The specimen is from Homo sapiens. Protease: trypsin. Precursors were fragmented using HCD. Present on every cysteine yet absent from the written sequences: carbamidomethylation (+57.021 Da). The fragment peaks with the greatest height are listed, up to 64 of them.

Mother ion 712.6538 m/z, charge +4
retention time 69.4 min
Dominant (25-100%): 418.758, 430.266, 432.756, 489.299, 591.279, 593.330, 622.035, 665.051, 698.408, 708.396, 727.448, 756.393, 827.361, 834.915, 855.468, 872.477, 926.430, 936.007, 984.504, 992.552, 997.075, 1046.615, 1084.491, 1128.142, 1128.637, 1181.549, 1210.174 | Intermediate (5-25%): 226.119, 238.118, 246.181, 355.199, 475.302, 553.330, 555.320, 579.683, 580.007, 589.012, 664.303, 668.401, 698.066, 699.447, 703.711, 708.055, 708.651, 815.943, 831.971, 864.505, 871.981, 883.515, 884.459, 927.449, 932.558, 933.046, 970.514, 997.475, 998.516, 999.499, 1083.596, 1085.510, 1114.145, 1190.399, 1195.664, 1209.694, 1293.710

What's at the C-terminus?
Lysine (K).

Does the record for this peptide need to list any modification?
No reportable modification.

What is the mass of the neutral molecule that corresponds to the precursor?
With 1.00728 as the proton mass, (m/z − 1.00728) × 4 = 2846.586 Da.

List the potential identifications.
RKLESLHLQLIRNYVEVYYPSVK (99%)

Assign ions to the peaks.
246.18: y2, 430.27: y4, 432.76: b7++, 489.30: b8++, 553.33: b9++, 589.01: b14+++, 593.33: y5, 622.04: b15+++, 665.05: b16+++, 698.07: b17+++, 708.40: prec-NH3++++, 708.65: prec-NH3++++ iso1, 727.45: b6, 756.39: y6, 855.47: y7, 864.51: b7, 871.98: y14++, 872.48: y14++ iso1, 932.56: b15++, 936.01: y15++, 984.50: y8, 992.55: y16++, 997.08: b16++, 1046.62: b17++, 1128.14: b18++, 1128.64: b18++ iso1

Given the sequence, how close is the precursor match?
The m/z should be 712.6524 in theory, so the error is +1.9 ppm.

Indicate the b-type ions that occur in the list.
b6, b7, b8, b9, b14, b15, b16, b17 and b18.